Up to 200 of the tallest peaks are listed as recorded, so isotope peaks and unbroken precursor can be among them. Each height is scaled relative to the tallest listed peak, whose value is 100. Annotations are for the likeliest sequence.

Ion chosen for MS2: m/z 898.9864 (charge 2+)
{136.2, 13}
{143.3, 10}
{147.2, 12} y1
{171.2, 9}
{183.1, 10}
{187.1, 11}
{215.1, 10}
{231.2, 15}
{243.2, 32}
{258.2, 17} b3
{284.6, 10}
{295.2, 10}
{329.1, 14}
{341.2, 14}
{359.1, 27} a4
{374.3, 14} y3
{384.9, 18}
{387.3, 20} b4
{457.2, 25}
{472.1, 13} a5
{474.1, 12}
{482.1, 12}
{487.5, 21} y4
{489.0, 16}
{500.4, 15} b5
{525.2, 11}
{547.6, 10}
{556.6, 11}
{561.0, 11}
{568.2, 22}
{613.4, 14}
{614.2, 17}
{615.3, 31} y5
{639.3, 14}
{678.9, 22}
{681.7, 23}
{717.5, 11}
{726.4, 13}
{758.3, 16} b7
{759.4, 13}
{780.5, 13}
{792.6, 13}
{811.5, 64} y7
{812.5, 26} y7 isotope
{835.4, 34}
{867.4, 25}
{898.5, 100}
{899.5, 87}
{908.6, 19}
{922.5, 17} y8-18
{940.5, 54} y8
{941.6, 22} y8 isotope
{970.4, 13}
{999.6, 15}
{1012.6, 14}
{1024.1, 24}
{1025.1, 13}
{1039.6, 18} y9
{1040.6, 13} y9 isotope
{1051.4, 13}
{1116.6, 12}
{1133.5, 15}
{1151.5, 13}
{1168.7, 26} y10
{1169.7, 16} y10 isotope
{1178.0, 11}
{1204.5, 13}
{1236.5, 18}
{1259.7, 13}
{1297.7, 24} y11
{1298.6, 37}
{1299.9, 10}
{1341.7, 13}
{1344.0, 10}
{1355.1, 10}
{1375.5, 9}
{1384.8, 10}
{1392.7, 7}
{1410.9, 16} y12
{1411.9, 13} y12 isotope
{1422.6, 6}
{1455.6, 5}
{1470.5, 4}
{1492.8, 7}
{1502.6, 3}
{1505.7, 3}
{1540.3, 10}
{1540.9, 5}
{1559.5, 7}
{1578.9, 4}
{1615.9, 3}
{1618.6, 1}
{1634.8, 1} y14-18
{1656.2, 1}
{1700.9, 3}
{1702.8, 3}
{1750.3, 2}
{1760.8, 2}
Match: SGIELEEVEPVQINLK
Conf.: 99%
Next best: none
Mods: none
Calculated mass: 1795.9567 Da
Error: +0.8 ppm
Explained intensity: 31%
Cleavages seen: 11 of 15
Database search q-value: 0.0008
Source protein: Monocarboxylate transporter 7 (slc16a6a, H6WYF6)
Organism: Danio rerio
Neutral mass: 1795.958 Da
Stretches of unproven order: S1-I3, P10-V11, N14-L15

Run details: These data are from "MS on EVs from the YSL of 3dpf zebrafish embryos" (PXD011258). Sampled organism(s): Danio rerio. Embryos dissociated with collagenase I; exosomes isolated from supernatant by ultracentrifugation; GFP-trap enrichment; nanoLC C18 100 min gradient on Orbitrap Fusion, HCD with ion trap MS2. Sample details: material: extracellular vesicles. The proteins underwent trypsin digestion. Instrument: LTQ Orbitrap; fragmentation: HCD. Expect fragment mass errors of up to 0.5 m/z.